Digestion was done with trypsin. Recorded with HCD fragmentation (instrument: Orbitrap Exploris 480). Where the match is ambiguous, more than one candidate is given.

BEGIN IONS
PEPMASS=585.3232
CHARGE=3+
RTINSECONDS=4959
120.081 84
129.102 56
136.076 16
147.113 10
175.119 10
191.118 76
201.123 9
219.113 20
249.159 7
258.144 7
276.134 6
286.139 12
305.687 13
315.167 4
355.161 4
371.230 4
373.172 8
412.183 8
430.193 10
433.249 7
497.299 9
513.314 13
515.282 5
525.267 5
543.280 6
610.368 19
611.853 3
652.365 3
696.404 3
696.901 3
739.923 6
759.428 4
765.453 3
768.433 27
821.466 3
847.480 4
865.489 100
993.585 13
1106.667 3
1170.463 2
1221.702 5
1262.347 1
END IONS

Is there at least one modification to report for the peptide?
No modification to report.

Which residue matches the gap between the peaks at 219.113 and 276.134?
They sit 57.021 apart, and that matches glycine (G) (residue mass 57.021).

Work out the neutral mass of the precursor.
Take the m/z, subtract 1.00728, multiply what remains by 3, and you get 1752.948 Da.

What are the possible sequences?
1. AFGSGIDIKPGTPPIAGR, 99%

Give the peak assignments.
F immonium: 120.081
y1+: 175.119
a2+: 191.118
b2+: 219.113
internal SGI: 258.144
b3+: 276.134
internal GID: 286.139
y6++: 305.687
internal GSGI: 315.167
internal SGID: 373.172
y9++: 433.249
y10++: 497.299
y5+: 513.314
y6+: 610.368
y14++: 696.404
y14++ M+1: 696.901
y15++: 739.923
y16-H2O++: 759.428
y8+: 768.433
y9-H2O+: 847.480
y9+: 865.489
y10+: 993.585
y11+: 1106.667
y12+: 1221.702

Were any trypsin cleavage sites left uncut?
Zero missed sites.